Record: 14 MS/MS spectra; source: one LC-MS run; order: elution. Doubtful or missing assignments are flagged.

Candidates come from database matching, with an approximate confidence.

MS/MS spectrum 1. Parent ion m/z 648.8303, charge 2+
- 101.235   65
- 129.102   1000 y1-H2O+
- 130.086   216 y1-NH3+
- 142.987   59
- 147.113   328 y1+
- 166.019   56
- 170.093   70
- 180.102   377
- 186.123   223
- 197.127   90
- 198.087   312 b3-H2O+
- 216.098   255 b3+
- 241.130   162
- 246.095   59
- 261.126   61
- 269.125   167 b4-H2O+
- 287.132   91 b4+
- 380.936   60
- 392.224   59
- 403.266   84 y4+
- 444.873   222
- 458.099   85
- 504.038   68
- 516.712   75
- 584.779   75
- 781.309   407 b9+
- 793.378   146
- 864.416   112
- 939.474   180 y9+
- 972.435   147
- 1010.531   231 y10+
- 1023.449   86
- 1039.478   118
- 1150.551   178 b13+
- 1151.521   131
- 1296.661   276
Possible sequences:
1. GGTAAANTDLAGKK + a sodium ion in place of a proton (+21.982 Da) (site open) [40%]
Observed mass: 1295.646 Da

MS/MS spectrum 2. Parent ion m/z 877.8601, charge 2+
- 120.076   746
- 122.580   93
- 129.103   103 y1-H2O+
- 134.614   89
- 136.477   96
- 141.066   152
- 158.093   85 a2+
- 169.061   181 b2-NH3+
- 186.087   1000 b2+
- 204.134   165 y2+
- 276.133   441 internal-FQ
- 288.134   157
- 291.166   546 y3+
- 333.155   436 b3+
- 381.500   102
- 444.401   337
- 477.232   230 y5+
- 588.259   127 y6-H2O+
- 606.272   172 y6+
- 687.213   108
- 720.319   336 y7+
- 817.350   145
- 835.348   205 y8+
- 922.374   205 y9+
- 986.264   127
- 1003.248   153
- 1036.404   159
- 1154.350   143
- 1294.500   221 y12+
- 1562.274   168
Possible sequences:
1. ANFQEENSN[+0.9840]NEGESGK [80%]
2. ANFQEENSNN[+0.9840]EGESGK [20%]
The peaks do not settle the modification site.
Observed mass: 1753.706 Da

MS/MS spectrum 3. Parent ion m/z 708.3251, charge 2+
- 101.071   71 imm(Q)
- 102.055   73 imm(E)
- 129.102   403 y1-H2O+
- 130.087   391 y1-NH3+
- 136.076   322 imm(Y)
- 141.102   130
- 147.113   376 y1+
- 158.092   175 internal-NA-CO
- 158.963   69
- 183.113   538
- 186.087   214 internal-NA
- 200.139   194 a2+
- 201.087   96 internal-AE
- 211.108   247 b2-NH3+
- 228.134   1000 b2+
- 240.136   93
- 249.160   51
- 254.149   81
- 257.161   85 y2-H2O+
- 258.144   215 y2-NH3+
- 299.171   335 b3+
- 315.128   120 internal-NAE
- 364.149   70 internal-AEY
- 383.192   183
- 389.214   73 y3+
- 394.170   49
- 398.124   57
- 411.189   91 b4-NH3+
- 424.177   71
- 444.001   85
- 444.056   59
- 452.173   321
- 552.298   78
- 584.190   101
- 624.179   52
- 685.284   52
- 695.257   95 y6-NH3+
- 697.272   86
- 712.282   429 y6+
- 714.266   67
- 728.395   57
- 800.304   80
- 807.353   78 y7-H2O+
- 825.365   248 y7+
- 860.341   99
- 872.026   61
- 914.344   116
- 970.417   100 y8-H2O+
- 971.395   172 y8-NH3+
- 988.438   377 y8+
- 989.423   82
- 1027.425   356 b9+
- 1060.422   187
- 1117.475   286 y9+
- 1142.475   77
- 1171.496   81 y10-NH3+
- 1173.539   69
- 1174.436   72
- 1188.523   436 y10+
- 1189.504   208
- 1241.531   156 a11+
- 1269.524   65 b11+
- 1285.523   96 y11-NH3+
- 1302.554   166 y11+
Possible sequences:
1. LNAEYIGEDNQK, carrying a sodium ion in place of a proton (+21.982 Da) at an undetermined site [90%]
Observed mass: 1414.636 Da

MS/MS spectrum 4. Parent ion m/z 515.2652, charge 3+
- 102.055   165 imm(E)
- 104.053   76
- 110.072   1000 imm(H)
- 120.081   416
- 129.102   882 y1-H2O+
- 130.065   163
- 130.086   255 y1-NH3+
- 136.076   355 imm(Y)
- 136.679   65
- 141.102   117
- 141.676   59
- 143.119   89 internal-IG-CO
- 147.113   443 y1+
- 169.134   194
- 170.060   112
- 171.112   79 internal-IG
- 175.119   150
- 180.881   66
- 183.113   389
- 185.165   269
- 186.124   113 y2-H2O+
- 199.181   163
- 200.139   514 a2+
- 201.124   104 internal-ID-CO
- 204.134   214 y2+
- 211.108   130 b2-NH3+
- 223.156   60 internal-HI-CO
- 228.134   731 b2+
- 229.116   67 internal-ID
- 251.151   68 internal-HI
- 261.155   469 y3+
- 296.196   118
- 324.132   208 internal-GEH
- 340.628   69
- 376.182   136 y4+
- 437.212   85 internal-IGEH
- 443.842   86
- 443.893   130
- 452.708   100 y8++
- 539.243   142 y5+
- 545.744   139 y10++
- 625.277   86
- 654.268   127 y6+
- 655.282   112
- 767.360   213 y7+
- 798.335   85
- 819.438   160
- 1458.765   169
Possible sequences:
1. INIIGEHIDYN[+0.9840]GGK [99%]
Precursor mass error: +3.8 ppm
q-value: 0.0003
Observed mass: 1542.774 Da

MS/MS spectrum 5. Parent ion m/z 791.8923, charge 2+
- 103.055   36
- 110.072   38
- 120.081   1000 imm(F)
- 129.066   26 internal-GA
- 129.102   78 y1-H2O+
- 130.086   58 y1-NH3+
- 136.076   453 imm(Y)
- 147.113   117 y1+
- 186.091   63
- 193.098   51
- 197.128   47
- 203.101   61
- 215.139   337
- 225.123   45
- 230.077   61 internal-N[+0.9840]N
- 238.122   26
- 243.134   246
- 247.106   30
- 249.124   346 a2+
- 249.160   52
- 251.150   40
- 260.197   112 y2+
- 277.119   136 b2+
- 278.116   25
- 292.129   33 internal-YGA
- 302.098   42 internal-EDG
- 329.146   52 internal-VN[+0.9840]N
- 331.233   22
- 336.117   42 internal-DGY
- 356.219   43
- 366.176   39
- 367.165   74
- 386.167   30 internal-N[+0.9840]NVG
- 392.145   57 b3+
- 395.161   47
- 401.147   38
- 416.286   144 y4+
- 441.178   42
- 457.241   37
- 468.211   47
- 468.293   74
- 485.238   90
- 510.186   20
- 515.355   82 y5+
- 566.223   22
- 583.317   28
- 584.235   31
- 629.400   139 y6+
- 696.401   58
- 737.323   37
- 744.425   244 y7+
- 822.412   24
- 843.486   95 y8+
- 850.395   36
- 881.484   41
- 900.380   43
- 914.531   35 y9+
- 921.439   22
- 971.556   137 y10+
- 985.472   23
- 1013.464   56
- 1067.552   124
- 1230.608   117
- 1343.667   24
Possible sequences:
1. FEDGYGAVN[+0.9840]NVGVIK [95%]
Precursor mass error: +1.6 ppm
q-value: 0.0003
Observed mass: 1581.770 Da

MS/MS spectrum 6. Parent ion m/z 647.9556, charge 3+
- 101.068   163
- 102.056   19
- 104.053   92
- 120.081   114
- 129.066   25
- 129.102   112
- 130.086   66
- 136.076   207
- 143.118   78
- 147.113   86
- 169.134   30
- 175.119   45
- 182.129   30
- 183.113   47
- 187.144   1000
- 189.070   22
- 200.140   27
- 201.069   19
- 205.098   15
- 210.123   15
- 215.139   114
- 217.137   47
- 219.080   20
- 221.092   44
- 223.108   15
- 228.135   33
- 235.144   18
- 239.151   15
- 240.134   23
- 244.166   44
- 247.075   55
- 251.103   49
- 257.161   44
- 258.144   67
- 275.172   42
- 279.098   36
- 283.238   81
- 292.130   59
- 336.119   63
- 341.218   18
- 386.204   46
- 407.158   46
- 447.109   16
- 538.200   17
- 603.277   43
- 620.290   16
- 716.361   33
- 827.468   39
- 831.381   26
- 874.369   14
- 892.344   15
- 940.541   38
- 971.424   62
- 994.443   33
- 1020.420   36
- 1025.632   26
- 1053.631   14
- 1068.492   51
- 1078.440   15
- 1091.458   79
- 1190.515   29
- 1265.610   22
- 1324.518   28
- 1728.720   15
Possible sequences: unassigned
Observed mass: 1940.845 Da

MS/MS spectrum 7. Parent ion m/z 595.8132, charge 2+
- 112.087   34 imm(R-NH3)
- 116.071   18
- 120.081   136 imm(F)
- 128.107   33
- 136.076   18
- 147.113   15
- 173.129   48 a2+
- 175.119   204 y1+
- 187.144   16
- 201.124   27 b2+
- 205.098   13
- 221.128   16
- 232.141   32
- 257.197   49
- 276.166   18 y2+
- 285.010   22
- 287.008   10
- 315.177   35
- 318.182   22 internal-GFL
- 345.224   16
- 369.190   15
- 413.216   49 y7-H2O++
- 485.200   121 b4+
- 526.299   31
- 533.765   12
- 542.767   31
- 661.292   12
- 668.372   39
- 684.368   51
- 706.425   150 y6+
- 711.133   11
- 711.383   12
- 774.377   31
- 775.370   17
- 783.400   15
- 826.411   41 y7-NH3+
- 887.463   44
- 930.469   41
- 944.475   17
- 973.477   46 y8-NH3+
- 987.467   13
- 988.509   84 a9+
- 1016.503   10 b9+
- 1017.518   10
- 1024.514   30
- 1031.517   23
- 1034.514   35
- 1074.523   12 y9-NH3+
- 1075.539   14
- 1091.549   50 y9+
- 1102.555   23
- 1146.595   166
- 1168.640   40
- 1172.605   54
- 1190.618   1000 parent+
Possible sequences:
1. VTFDGFLITR with a sodium ion in place of a proton (+21.982 Da) (unlocalised) [90%]
Observed mass: 1189.612 Da

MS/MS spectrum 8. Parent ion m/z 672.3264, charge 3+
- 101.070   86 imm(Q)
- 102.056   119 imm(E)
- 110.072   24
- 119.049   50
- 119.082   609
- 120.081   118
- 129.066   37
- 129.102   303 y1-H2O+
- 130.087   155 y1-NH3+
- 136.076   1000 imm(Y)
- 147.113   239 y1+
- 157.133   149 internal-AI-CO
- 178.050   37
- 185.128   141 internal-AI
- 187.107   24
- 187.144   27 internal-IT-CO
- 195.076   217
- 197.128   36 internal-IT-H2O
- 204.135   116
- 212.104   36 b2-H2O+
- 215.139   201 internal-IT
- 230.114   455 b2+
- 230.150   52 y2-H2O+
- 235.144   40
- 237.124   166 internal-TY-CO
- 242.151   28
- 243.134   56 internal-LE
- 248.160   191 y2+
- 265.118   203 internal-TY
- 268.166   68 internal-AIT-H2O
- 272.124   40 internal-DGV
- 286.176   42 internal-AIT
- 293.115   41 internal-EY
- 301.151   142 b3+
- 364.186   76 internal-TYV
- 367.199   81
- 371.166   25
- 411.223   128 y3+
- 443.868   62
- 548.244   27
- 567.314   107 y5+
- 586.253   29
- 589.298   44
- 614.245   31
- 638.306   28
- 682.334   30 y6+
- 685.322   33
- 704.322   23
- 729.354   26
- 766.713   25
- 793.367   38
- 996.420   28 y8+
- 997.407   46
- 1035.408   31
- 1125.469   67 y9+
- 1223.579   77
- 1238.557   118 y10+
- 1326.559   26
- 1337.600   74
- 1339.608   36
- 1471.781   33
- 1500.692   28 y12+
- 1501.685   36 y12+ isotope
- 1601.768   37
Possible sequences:
1. TQAITYVLEYEDGVYTK, carrying a sodium ion in place of a proton (+21.982 Da) at an undetermined site [90%]
Observed mass: 2013.957 Da

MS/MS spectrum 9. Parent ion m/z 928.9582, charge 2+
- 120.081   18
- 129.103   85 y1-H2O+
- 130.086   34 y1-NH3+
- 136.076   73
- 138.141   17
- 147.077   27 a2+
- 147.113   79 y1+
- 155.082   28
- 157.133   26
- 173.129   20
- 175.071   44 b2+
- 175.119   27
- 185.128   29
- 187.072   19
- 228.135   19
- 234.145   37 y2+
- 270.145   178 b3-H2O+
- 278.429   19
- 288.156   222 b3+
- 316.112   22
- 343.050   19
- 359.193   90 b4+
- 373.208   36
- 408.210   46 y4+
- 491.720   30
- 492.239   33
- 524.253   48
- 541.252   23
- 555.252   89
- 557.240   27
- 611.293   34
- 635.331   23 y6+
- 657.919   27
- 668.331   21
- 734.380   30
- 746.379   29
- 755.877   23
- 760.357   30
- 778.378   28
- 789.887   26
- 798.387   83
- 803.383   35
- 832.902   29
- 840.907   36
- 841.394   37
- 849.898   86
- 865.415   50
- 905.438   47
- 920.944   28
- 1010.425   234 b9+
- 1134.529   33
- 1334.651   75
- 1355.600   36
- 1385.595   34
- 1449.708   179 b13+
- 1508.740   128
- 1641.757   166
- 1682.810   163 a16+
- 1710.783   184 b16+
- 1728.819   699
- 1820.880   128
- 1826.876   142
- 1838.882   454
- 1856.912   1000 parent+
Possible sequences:
1. SSLAIGQWEVILNSSSK plus a calcium ion in place of two protons (+37.947 Da), site not determined [90%]
Observed mass: 1855.902 Da

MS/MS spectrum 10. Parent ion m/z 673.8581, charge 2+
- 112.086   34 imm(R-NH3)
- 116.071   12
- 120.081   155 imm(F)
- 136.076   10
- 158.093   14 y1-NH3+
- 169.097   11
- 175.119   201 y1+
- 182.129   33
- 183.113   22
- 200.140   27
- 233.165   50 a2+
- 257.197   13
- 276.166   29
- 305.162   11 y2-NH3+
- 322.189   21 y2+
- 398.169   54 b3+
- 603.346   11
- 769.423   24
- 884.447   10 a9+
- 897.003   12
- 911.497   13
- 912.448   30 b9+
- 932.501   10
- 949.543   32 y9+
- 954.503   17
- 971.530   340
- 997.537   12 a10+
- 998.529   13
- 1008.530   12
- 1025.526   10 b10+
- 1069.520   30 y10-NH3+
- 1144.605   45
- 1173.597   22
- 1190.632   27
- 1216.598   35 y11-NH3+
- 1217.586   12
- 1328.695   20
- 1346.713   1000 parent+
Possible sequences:
1. IFDSGLGISIFR, carrying a sodium ion in place of a proton (+21.982 Da) at an undetermined site [40%]
Observed mass: 1345.702 Da

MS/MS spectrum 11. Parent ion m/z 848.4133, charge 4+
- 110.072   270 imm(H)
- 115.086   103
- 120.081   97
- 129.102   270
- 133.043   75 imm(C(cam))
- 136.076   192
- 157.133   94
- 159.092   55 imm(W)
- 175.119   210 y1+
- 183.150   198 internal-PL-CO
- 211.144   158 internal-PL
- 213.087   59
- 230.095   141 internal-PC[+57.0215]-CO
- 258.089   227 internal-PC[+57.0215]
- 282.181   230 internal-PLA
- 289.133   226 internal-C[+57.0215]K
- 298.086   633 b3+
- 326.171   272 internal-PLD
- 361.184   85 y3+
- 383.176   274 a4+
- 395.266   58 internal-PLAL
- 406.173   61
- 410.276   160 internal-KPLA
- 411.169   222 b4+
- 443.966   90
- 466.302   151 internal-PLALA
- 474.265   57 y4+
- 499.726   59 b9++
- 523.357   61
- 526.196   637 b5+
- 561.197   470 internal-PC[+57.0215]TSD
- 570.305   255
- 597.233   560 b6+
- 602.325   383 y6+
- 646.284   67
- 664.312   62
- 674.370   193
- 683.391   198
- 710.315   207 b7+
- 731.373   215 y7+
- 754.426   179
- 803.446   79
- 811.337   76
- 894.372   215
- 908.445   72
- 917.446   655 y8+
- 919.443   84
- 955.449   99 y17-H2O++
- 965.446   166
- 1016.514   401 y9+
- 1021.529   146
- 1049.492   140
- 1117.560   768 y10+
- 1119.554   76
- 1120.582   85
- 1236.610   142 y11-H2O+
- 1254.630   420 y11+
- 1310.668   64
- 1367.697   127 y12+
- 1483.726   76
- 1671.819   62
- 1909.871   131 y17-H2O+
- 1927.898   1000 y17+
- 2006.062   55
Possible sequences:
1. C[+39.9949]GPLDAIC[+57.0215]KPLALAPC[+57.0215]TSDIHTVWEGAIGER [70%]
Observed mass: 3389.624 Da

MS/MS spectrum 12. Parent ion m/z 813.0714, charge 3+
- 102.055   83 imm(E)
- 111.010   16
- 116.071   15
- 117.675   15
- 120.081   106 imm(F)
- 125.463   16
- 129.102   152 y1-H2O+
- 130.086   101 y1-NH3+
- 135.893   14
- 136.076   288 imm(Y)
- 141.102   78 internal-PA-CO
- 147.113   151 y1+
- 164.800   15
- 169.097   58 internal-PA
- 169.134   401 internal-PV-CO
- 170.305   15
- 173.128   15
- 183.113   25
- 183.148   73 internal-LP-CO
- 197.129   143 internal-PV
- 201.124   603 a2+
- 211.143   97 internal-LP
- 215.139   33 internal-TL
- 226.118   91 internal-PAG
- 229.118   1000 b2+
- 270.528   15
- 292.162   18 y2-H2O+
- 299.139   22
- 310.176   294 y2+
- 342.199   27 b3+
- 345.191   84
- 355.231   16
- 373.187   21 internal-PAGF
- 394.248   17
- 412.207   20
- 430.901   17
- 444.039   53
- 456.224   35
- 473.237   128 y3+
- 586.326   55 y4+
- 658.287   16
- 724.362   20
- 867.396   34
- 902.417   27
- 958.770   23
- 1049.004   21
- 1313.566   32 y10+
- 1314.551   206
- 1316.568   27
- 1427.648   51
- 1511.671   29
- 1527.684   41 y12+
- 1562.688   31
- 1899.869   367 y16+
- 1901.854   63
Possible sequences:
1. VELPVPAGFTLTTEVC[+57.0215]DLYYK and a sodium ion in place of a proton (+21.982 Da), position not fixed by the fragments [40%]
Observed mass: 2436.192 Da

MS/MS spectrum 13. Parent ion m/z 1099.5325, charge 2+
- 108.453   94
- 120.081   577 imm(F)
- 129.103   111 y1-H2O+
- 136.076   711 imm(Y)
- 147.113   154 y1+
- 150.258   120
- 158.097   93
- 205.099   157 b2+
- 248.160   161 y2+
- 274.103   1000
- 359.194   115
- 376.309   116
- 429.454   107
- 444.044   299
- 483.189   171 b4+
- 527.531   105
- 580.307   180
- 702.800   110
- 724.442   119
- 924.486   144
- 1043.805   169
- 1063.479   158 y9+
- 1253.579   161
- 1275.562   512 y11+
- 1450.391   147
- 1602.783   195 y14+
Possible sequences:
1. FGYDLTLIPDYLTDEATTK, carrying a sodium ion in place of a proton (+21.982 Da) at an undetermined site [40%]
Observed mass: 2197.050 Da

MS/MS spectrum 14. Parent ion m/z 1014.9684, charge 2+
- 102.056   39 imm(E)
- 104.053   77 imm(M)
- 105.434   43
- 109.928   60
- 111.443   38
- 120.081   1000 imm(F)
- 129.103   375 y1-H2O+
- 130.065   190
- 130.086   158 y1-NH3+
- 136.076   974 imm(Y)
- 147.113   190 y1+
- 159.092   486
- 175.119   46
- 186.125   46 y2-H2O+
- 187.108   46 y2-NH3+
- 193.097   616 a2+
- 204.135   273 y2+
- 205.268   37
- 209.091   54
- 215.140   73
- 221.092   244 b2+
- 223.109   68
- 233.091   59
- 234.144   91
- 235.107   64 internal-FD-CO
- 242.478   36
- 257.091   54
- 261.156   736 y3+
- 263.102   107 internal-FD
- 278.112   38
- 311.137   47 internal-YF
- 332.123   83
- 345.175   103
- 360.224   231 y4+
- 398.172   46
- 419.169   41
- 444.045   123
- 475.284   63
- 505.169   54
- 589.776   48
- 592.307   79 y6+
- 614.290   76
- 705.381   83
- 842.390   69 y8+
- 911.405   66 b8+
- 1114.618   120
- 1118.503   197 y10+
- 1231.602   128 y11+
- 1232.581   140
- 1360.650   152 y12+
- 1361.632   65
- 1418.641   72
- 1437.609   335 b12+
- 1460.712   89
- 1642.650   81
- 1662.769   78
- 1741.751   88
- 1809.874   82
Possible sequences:
1. GYFDSVELFELDTMVGGK with a sodium ion in place of a proton (+21.982 Da) (unlocalised) [90%]
Observed mass: 2027.922 Da

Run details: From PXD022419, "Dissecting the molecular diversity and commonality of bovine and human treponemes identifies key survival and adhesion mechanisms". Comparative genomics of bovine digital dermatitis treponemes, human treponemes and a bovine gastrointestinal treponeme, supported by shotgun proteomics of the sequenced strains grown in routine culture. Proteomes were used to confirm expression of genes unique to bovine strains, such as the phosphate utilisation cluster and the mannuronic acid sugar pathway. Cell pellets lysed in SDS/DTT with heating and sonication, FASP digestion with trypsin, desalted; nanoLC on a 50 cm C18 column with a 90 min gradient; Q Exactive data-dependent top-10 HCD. Digested with trypsin. What were the spectra measured on? Q Exactive.